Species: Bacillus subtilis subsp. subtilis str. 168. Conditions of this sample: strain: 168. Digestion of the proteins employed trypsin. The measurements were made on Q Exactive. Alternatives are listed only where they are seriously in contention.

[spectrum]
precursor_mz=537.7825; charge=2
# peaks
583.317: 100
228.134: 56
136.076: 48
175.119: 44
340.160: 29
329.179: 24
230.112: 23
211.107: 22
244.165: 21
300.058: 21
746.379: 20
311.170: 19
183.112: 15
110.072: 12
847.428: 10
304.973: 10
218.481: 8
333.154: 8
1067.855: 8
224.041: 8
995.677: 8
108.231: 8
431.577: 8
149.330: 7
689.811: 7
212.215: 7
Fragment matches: 244.17 (y2 +PK) | 583.32 (y6) | 746.38 (y7 +Y) | 847.43 (y8 +T) | 228.13 (b2 +LN) | 329.18 (b3 +T) | 211.11 (b2-NH3) | 311.17 (b3-H2O) | 340.16 (internal-PAGN) | 136.08 (imm(Y))
What it could be:
#1 LNTYPAGNPK [fairly confident, 90%]
PTMs: none
Elemental formula: C48H75N13O15
Bond coverage: 4 of 9
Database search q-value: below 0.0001
Protein: Dimodular nonribosomal peptide synthase (dhbF, P45745)
Location: 1645-1654
Protein's organism: Bacillus subtilis
Neutral mass: 1073.550 Da